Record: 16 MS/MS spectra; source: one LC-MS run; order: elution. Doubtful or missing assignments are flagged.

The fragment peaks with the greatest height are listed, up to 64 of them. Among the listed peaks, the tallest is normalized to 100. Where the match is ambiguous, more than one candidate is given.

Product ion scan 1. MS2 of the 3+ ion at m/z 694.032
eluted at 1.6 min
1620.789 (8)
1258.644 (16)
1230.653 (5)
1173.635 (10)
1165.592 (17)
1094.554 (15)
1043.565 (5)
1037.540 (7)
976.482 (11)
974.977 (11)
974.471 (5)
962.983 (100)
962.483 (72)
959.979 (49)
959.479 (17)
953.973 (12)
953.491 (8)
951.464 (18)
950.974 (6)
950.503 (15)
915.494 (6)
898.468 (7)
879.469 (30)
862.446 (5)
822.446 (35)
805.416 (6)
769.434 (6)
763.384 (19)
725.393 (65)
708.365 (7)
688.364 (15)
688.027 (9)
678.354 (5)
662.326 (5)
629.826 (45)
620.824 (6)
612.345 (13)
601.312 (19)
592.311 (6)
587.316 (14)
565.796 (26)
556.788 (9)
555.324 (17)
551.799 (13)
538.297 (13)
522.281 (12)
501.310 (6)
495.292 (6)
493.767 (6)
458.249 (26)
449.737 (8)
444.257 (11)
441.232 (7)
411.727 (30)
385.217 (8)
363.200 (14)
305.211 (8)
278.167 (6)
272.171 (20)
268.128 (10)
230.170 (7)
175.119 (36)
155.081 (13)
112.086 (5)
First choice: (tmtpro)-RGPNGEAGSAGPP(ox)GPP(ox)GLR - 0.70
Marked peaks: 112.086 imm. R-NH3; 155.081 internal GP; 175.119 y1; 268.128 internal GPP(ox); 278.167 y5++; 363.200 y7++; 385.217 b5-NH3++; 411.727 y8++; 449.737 b6-NH3++; 458.249 b6++; 493.767 b7++; 501.310 b2-NH3; 522.281 b8++; 538.297 y5-NH3; 555.324 y5; 556.788 b9-H2O++; 565.796 b9++; 592.311 b10-H2O++; 601.312 b10++; 612.345 y6; 620.824 b11-H2O++; 629.826 b11++; 678.354 b12++; 688.027 precursor-H2O+++; 688.364 precursor-NH3+++; 708.365 y7-NH3; 725.393 y7; 763.384 b14++; 769.434 b5-NH3; 805.416 y8-NH3; 822.446 y8; 862.446 y9-NH3; 879.469 y9; 898.468 b6-NH3; 915.494 b6; 950.503 y10; 953.491 b18++; 1037.540 y11; 1043.565 b8; 1094.554 y12; 1165.592 y13; 1230.653 a11; 1258.644 b11

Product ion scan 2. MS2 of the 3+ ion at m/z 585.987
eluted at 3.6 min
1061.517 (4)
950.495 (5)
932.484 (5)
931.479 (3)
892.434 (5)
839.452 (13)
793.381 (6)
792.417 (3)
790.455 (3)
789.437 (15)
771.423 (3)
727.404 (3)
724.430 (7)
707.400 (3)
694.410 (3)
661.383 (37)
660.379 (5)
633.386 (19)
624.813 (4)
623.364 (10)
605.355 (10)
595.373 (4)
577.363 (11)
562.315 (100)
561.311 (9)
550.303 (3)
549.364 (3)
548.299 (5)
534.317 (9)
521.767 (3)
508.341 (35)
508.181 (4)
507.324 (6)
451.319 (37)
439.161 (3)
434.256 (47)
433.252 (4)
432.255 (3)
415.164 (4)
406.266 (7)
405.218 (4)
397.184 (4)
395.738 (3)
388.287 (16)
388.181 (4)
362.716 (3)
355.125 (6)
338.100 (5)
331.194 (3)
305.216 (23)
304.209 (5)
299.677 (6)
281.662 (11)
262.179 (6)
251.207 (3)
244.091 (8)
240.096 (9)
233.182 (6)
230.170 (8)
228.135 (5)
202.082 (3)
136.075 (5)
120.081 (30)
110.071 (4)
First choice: (tmtpro)-EQVQQDFS(-h2o)GK(tmtpro) - 0.65; else (tmtpro)-EQVQQD(-h2o)FSGK(tmtpro) - 0.15
Same sequence; the site is what is uncertain.
Marked peaks, assuming the first: 120.081 imm. F; 228.135 internal QV; 244.091 internal QD; 305.216 whole tag; 362.716 y4++; 406.266 a1; 434.256 b1; 451.319 y1; 508.341 y2; 534.317 a2; 562.315 b2; 577.363 y3; 633.386 a3; 661.383 b3; 707.400 y4-NH3; 724.430 y4; 771.423 b4-H2O; 789.437 b4; 839.452 y5; 950.495 y6-NH3

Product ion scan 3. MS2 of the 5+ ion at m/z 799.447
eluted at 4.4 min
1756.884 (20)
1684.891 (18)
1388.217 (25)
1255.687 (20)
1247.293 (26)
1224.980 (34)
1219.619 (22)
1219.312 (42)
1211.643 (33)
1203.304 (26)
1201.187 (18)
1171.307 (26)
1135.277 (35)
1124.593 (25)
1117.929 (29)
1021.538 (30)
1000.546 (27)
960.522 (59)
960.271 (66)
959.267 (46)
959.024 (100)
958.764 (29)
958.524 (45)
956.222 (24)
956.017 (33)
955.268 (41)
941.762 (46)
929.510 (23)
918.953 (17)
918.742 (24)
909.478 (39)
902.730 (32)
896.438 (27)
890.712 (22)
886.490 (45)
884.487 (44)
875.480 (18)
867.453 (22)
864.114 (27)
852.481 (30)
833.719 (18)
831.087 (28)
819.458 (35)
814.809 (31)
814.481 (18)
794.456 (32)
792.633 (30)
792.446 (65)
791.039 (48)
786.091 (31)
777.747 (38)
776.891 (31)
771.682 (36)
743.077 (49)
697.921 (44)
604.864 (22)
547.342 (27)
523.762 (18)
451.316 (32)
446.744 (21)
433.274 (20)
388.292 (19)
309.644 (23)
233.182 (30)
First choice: (tmtpro)-QVEK(tmtpro)N(deam)DDDQK(tmtpro)IEQDGIK(tmtpro)PEDK(tmtpro) - 0.40; else (tmtpro)-QVEK(tmtpro)NDDDQK(tmtpro)IEQDGIK(tmtpro)PEDK(tmtpro) with an M+1 precursor - 0.25; else (tmtpro)-QVEK(tmtpro)NDDDQ(deam)K(tmtpro)IEQDGIK(tmtpro)PEDK(tmtpro) - 0.05
Marked peaks, assuming the first: 433.274 b1; 451.316 y1; 547.342 b4++; 697.921 y7++; 743.077 b11+++; 786.091 b12+++; 819.458 y9++; 852.481 y14+++; 875.480 y10-NH3++

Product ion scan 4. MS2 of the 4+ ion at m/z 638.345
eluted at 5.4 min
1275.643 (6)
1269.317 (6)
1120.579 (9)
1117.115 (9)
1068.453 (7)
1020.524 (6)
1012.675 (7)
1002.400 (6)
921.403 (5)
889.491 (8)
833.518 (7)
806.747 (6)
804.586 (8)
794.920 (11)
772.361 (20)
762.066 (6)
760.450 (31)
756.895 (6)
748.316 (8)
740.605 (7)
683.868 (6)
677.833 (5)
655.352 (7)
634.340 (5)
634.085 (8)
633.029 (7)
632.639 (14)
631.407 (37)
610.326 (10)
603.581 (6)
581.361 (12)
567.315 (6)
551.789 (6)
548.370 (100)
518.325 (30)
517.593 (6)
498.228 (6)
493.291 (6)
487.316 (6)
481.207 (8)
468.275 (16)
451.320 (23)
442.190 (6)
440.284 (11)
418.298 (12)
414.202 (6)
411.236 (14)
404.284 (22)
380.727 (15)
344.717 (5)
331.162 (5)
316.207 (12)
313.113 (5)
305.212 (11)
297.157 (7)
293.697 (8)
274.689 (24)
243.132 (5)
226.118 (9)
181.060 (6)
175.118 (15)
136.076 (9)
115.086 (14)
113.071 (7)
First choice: (tmtpro)-VNLEESSGVEN(deam)SPAGARPK(tmtpro) - 0.85
Calculated mass: 2549.3582 Da
Source protein: Sec1 family domain-containing protein 1 (SCFD1, Q8WVM8)
Position in protein: 292-310
Marked peaks: 226.118 internal PAG; 274.689 y2++; 297.157 internal PAGA; 305.212 whole tag; 331.162 internal SSGV; 404.284 b1; 451.320 y1; 518.325 b2; 548.370 y2; 631.407 b3; 634.085 precursor-NH3++++; 634.340 precursor-NH3++++ iso1; 760.450 b4; 889.491 b5; 1120.579 b8

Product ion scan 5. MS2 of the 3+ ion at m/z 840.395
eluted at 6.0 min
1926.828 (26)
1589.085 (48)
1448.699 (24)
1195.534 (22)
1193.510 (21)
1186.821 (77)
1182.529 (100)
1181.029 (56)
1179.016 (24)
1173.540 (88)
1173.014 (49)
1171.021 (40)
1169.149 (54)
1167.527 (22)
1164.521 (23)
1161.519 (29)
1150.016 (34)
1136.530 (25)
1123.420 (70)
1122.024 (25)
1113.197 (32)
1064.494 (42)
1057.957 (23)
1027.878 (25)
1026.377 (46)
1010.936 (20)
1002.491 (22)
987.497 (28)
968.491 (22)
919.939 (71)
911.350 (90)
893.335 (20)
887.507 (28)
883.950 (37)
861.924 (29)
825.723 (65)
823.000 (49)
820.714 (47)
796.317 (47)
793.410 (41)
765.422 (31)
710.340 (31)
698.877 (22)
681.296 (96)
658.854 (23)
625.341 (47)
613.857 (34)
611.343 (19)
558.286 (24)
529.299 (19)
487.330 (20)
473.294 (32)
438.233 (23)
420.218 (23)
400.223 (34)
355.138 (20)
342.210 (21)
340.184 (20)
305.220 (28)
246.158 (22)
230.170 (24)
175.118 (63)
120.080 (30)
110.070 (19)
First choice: (tmtpro)-SAGSRPLEFFPDDDC(cam)TSSAR - 0.99
Calculated mass: 2518.1719 Da
Source protein: C-Jun-amino-terminal kinase-interacting protein 3 (MAPK8IP3, Q9UPT6)
Position in protein: 620-639
Marked peaks: 120.080 imm. F; 175.118 y1; 246.158 y2; 340.184 internal PLE; 420.218 y4; 625.341 b9++; 681.296 y6; 698.877 b10++; 796.317 y7; 893.335 y8-H2O; 911.350 y8; 919.939 b14++; 1026.377 y9; 1123.420 y10; 1164.521 b19-NH3++; 1173.014 b19++

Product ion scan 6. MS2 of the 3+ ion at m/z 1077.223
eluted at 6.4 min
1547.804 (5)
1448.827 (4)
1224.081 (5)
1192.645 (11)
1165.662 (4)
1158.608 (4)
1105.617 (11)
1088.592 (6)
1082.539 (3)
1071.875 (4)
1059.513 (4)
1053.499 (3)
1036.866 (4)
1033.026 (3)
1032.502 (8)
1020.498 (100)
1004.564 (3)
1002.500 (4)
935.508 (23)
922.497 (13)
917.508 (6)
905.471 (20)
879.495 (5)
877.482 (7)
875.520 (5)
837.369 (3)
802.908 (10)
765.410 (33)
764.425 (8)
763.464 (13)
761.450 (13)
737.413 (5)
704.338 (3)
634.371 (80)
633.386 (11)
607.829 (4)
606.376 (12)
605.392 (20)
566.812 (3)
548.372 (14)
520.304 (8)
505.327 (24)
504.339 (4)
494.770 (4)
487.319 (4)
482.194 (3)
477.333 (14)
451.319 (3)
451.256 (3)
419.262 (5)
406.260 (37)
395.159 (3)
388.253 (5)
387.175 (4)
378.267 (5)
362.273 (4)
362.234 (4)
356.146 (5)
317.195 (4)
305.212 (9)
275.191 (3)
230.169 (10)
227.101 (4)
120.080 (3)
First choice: (tmtpro)-GGTLQRSTSFRQ(deam)GPEESGLGDGTGPK(tmtpro) with an M+1 precursor - 0.60; else (tmtpro)-GGTLQRSTSFRQGPEESGLGDGTGPK(tmtpro) with an M+2 precursor - 0.20; else (tmtpro)-GGTLQ(deam)RSTSFRQGPEESGLGDGTGPK(tmtpro) with an M+1 precursor - 0.05
Either deamidation, or the instrument picked a heavier isotope.
Source protein: Unconventional myosin-XVIIIa (MYO18A, Q92614)
Position in protein: 720-745
Marked peaks, assuming the first: 120.080 imm. F; 305.212 whole tag; 356.146 internal PEE; 362.234 b1; 419.262 b2; 451.319 y1; 520.304 b3; 548.372 y2; 605.392 y3; 633.386 b4; 761.450 b5; 763.464 y5; 802.908 y14++; 917.508 y7-H2O; 935.508 y7; 1004.564 b7; 1082.539 b18-NH3++; 1088.592 b8-NH3; 1105.617 b8; 1192.645 b9; 1547.804 y13

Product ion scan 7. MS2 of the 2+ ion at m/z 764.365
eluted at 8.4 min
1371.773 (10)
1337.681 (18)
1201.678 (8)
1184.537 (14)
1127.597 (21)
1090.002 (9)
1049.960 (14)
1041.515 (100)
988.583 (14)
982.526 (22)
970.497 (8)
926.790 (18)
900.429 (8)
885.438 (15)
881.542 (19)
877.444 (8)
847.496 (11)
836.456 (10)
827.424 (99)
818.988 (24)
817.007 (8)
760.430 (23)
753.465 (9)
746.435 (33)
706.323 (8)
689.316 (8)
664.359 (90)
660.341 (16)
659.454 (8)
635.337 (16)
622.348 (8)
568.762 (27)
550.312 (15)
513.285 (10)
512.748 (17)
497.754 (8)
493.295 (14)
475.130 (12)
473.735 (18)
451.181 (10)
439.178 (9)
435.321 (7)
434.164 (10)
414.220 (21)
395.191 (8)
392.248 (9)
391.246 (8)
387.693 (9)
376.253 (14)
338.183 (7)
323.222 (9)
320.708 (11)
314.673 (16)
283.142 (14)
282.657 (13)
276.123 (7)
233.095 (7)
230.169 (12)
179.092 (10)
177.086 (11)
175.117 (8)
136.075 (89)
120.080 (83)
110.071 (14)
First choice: (tmtpro)-STGNYVDFYSA - 0.99
Calculated mass: 1526.7214 Da
Source protein: Catenin delta-2 (CTNND2, Q9UQB3)
Position in protein: 1193-1203
Marked peaks: 120.080 imm. F; 136.075 imm. Y; 177.086 y2; 392.248 b1; 493.295 b2; 550.312 b3; 664.359 b4; 827.424 b5; 1041.515 b7

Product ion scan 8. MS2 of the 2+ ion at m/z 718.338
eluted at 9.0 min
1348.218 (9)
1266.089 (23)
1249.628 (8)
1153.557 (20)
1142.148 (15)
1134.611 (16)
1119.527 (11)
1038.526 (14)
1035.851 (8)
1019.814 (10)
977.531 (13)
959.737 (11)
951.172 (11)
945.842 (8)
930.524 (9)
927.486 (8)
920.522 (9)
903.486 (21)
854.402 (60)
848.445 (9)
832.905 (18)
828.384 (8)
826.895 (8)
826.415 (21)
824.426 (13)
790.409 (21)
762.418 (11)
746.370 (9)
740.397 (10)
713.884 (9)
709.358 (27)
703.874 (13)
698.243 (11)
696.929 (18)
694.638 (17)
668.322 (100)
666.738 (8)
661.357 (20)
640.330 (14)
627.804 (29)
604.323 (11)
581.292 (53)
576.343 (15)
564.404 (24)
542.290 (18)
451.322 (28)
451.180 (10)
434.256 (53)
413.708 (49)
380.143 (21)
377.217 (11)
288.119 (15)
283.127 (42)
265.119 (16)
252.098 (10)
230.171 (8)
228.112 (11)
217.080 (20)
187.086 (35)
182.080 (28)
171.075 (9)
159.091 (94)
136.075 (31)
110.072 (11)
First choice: (tmtpro)-EM(ox)SWIADTY - 0.99
Calculated mass: 1434.6662 Da
Marked peaks: 136.075 imm. Y; 159.091 imm. W; 182.080 y1; 217.080 internal DT; 265.119 y2-H2O; 283.127 y2; 288.119 internal ADT; 380.143 y3-H2O; 434.256 b1; 451.180 y4-H2O; 581.292 b2; 604.323 b3-CH4SO; 640.330 a3; 668.322 b3; 790.409 b4-CH4SO; 854.402 b4; 903.486 b5-CH4SO; 1038.526 b6; 1153.557 b7

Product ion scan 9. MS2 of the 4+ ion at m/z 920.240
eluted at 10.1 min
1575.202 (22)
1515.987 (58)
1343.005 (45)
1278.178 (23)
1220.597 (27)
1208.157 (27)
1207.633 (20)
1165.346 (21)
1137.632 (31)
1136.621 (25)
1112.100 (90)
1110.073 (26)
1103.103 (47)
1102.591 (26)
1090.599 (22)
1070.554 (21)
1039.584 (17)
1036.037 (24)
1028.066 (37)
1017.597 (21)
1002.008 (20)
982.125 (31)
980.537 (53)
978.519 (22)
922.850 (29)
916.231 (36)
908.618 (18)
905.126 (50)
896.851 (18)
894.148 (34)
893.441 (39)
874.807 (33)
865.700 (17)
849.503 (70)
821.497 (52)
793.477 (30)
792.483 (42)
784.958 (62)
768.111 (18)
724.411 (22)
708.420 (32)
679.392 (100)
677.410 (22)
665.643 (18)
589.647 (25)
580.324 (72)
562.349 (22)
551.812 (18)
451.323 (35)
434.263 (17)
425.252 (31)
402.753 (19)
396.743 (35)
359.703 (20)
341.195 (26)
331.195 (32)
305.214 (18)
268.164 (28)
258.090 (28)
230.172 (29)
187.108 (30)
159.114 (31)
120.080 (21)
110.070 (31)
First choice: (tmtpro)-TSSVLGMSVESAPAVEEEK(tmtpro)GEELEQK(tmtpro) with an M+2 precursor - 0.99
Calculated mass: 3674.9382 Da
Source protein: TP53-binding protein 1 (TP53BP1, Q12888)
Position in protein: 117-142
Marked peaks: 268.164 internal PAV; 305.214 whole tag; 451.323 y1; 562.349 y2-NH3; 580.324 b3; 679.392 b4; 708.420 y3; 784.958 y8++; 792.483 b5; 821.497 y4; 849.503 b6; 978.519 y11++; 980.537 b7; 1028.066 y12++; 1103.103 y14-H2O++; 1112.100 y14++; 1136.621 y7; 1137.632 y7 iso1

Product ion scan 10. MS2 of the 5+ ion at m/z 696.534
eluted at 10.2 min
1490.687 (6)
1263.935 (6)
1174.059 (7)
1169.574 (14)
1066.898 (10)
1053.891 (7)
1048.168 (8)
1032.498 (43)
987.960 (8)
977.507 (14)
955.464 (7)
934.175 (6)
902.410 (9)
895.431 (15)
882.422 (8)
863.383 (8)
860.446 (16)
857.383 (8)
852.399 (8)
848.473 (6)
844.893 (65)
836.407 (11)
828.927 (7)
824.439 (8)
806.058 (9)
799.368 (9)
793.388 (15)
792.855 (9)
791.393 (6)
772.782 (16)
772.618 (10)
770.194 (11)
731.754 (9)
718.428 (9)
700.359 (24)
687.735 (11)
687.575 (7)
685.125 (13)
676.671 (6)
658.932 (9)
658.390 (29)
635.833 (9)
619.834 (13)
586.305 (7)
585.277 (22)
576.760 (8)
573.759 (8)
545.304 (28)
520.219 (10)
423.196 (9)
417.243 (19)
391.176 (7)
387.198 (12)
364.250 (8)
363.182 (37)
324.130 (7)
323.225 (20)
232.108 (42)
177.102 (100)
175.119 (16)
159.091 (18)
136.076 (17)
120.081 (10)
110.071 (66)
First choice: (tmtpro)-HTDEMFWN(deam)HVSMC(cam)ILNGGGIRSPIDER with an M+2 precursor - 0.25; else (tmtpro)-HTDEMFWNHVSMC(cam)ILN(deam)GGGIRSPIDER with an M+2 precursor - 0.10
Marked peaks, assuming the first: 110.071 imm. H; 120.081 imm. F; 159.091 imm. W; 175.119 y1; 635.833 y12++; 792.855 b10-H2O++; 828.927 y15++; 902.410 b12-NH3++

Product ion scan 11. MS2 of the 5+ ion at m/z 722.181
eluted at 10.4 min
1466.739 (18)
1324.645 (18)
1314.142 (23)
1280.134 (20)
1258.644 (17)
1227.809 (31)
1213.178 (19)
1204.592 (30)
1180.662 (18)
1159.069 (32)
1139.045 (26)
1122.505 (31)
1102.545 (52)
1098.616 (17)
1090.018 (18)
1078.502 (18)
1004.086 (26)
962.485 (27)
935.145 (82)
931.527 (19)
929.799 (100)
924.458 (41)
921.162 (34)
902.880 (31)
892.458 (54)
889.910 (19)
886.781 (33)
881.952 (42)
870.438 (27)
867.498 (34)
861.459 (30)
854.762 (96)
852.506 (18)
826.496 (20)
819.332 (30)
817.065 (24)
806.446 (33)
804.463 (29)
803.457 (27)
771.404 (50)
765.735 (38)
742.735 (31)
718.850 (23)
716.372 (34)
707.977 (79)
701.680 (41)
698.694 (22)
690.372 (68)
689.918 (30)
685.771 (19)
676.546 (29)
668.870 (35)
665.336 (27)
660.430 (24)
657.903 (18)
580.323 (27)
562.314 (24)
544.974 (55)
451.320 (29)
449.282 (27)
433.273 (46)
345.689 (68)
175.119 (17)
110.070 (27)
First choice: (tmtpro)-QEQLQLINNQLREEDDK(tmtpro)WQDDLAR with an M+1 precursor - 0.90
Calculated mass: 3604.8731 Da
Source protein: LIM and calponin homology domains-containing protein 1 (LIMCH1, Q9UPQ0)
Position in protein: 347-370
Marked peaks: 175.119 y1; 433.273 b1; 562.314 b2; 690.372 b3; 803.457 b4; 804.463 b4 iso1; 817.065 y17+++; 854.762 y18+++; 892.458 y19+++; 931.527 b5; 935.145 y20+++; 1102.545 y15-NH3++; 1159.069 y16-H2O++

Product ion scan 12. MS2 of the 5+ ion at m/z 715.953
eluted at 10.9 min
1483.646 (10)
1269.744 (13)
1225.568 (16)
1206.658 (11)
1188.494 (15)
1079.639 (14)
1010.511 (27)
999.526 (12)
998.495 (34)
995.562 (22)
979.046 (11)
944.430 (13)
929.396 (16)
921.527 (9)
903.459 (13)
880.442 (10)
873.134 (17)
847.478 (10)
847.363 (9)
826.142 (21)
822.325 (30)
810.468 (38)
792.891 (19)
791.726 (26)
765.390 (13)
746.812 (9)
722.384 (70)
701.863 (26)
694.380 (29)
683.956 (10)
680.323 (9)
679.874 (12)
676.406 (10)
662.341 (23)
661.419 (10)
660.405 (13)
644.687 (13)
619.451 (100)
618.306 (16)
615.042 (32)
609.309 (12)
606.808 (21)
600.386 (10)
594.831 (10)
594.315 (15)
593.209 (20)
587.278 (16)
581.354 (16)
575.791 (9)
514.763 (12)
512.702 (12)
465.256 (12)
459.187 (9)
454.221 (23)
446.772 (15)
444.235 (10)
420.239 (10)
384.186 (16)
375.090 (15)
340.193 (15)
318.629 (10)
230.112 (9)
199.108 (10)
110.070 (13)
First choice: (tmtpro)-GFGGAGELGQTPQVQAALSVSQENPEMEGPER with an M+1 precursor - 0.60
Marked peaks: 384.186 y3-NH3; 587.278 y5; 694.380 b5; 847.363 y7; 880.442 b7; 944.430 y8; 1483.646 y13-H2O

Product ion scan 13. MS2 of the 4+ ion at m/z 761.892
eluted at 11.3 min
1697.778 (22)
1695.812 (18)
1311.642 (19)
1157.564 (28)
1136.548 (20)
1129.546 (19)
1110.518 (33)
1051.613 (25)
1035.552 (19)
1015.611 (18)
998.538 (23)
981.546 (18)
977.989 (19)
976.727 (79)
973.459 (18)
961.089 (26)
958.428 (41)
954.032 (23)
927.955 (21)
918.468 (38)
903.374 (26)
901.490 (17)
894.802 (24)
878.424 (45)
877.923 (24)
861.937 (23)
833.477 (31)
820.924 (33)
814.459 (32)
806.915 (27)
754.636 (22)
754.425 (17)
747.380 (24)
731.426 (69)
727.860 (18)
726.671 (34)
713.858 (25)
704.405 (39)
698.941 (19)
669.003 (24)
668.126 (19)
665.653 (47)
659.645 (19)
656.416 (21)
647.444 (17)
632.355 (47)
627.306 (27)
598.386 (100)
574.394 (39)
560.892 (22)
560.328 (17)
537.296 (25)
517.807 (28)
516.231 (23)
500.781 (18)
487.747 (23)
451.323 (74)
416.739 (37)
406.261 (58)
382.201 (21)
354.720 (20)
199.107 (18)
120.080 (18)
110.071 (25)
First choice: (tmtpro)-TPEVTC(cam)VVVDVSHEDPEVQFK(tmtpro) with a sodium ion in place of a proton (+21.982 Da); the site is not settled - 0.90
Source protein: Immunoglobulin heavy constant gamma 3 (IGHG3, P01860)
Position in protein: 186-206
Marked peaks: 110.071 imm. H; 120.080 imm. F; 406.261 b1; 451.323 y1; 537.296 y6++; 598.386 y2; 632.355 b3; 727.860 y9++; 731.426 b4; 814.459 b5-H2O; 878.424 y12++; 927.955 y13++; 1110.518 b17++; 1157.564 y17++; 1311.642 y20-NH3++

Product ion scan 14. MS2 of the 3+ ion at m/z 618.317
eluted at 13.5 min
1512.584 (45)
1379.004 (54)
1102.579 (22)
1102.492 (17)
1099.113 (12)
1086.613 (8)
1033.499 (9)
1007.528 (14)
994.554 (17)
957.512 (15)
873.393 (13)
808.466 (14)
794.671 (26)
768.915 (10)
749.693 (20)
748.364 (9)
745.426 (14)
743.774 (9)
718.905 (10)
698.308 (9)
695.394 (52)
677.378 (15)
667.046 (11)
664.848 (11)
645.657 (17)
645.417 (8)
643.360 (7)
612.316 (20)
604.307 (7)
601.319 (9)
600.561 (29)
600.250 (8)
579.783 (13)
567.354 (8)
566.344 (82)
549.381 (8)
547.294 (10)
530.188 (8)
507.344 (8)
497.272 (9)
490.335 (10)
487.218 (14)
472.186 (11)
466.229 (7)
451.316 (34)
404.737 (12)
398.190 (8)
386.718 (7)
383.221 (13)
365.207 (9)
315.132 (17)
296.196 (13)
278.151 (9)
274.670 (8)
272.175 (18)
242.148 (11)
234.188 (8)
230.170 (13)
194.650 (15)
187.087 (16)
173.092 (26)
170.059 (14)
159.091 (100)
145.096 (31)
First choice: TAMDQALQWLEDK(tmtpro) - 0.99
Calculated mass: 1851.9361 Da
Marked peaks: 145.096 a2; 159.091 imm. W; 173.092 b2; 274.670 y2-H2O++; 404.737 y4++; 451.316 y1; 530.188 b5-NH3; 566.344 y2; 600.250 b6-H2O; 612.316 precursor-H2O+++; 677.378 y3-H2O; 695.394 y3; 808.466 y4; 994.554 y5

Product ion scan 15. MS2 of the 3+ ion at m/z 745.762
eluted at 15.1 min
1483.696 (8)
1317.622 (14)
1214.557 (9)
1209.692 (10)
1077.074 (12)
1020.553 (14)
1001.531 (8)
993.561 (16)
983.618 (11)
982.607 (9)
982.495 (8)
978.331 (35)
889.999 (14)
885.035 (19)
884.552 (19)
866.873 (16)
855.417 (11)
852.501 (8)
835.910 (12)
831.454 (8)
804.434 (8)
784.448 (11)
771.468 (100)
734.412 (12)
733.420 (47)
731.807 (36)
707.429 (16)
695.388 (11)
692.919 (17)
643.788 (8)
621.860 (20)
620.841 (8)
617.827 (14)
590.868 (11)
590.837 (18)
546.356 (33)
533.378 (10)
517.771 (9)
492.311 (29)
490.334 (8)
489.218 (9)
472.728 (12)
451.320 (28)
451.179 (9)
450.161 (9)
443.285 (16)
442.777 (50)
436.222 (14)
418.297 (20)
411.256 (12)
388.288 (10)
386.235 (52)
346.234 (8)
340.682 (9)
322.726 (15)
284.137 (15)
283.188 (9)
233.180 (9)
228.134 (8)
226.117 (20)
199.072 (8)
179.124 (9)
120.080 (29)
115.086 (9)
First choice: (tmtpro)-LAGPQLVQMFIGD(-h2o)GAK(tmtpro) - 0.85
Calculated mass: 2234.2742 Da
Source protein: 26S proteasome regulatory subunit 6A (PSMC3, P17980)
Position in protein: 251-266
Marked peaks: 120.080 imm. F; 226.117 internal AGP; 418.297 b1; 451.320 y1; 546.356 b3; 617.827 y9-H2O++; 733.420 y5; 771.468 b5; 884.552 b6; 983.618 b7; 993.561 y7

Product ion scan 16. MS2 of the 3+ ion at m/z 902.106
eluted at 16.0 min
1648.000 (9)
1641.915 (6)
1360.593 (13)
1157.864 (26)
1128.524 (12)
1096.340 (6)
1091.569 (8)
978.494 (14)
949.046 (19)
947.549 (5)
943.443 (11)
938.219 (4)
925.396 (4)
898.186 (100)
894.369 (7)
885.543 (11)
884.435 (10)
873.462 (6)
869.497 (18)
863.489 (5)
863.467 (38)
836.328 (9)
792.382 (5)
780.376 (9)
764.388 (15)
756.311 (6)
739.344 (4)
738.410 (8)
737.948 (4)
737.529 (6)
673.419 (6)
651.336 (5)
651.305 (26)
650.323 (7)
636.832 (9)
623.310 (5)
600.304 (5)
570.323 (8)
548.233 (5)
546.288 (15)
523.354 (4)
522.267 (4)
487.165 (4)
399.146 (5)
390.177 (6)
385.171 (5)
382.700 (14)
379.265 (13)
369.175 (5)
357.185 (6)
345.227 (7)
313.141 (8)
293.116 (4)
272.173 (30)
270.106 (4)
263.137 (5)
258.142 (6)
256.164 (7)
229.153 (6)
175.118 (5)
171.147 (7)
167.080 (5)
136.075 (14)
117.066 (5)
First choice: (tmtpro)-GC(cam)ELVDLADEVASVYQ(deam)SYQPR - 0.90
Calculated mass: 2703.3023 Da
Source protein: Mitochondrial antiviral-signaling protein (MAVS, Q7Z434)
Position in protein: 78-98
Marked peaks: 136.075 imm. Y; 175.118 y1; 258.142 internal VAS; 272.173 y2; 522.267 b2; 623.310 a3; 650.323 y5; 651.305 b3; 764.388 b4; 863.467 b5; 925.396 y7-NH3; 978.494 b6; 1091.569 b7; 1128.524 y9

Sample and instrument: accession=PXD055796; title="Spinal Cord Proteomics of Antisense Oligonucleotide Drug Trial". Organism of origin: Homo sapiens. Recorded for this sample: run type: fraction series; material: spinal cord tissue; extract: high-pH reversed-phase peptide fraction; fraction: 62. The protein sample was treated with trypsin for digestion. Instrument: Orbitrap Astral; fragmentation: HCD.